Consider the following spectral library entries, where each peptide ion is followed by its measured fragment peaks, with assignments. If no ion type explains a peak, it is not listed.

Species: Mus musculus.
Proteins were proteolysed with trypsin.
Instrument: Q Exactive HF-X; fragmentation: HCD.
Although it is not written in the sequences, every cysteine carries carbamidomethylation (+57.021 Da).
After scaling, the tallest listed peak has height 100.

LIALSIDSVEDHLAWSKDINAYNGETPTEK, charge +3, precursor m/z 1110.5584
129.103 15 y1-H2O
136.076 17 immonium Y
199.181 83 a2
227.176 69 b2
298.213 100 b3
474.259 34 y4
480.321 31 b5-H2O
761.375 14 y7
875.425 20 y8
997.509 19 b18++
1038.480 18 y9
1087.532 20 y19++
1209.575 16 y21++
1223.564 24 y11
1293.625 14 y23-H2O++
1302.622 21 y23++
1360.124 37 y24++
1360.636 69 y24++ isotope
1416.663 24 y25++
1451.687 29 y13
1460.189 46 y26++
1516.757 17 y27++
1552.252 28 y28++
Probability: 0.99

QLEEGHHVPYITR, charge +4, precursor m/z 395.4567
101.071 4 a1
102.055 11 immonium E
110.072 37 immonium H
136.076 48 immonium Y
158.092 6 y1-NH3
175.119 28 y1
197.129 38 int(VP)
209.139 4 int(HV-CO)
214.155 8 a2
215.139 7 int(IT)
225.124 8 b2-NH3
233.129 33 int(PY-CO)
237.135 8 int(HV)
242.150 4 b2
259.140 12 y2-NH3
261.123 7 int(PY)
276.167 100 y2
325.187 34 y5++
371.240 4 y3-H2O
389.251 95 y3
407.186 50 b7-H2O++
416.191 12 b7++
431.219 4 int(GHHV)
456.720 34 b8-H2O++
465.726 10 b8++
505.247 6 b9-H2O++
505.743 8 b9-NH3++
514.251 4 b9++
534.298 4 y4-H2O
552.314 40 y4
586.781 5 b10-H2O++
587.275 6 b10-NH3++
649.371 44 y5
676.306 17 b6-H2O
813.365 5 b7-H2O
814.349 26 b7-NH3
831.375 4 b7
912.441 4 b8-H2O
913.419 15 b8-NH3
Probability: 0.99

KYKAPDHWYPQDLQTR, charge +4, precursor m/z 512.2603
101.071 21 immonium Q
110.072 39 immonium H
136.076 100 immonium Y
159.092 62 immonium W
175.119 52 y1
276.166 35 y2
341.147 31 int(PQD)
386.214 23 y3-H2O
387.201 19 y3-NH3
404.225 87 y3
420.720 15 b7++
517.310 48 y4
595.294 82 b9++
632.337 61 y5
643.818 14 b10++
743.371 14 y6-NH3
765.367 20 b12++
1189.582 13 b9
Probability: 0.99

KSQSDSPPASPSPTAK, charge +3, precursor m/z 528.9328
129.102 100 y1-H2O
147.114 11 y1
200.140 12 y2-H2O
201.123 10 y2-NH3
300.671 15 y6++
365.673 18 b7++
416.250 19 y4
476.761 25 y10++
503.278 11 y5
522.937 11 prec-H2O+++
600.336 45 y6
615.272 36 b6-H2O
633.285 60 b6
669.352 9 y7-H2O
687.365 37 y7
730.330 10 b7
758.409 18 y8
837.431 9 y9-H2O
855.463 36 y9
898.426 11 b9
Probability: 0.99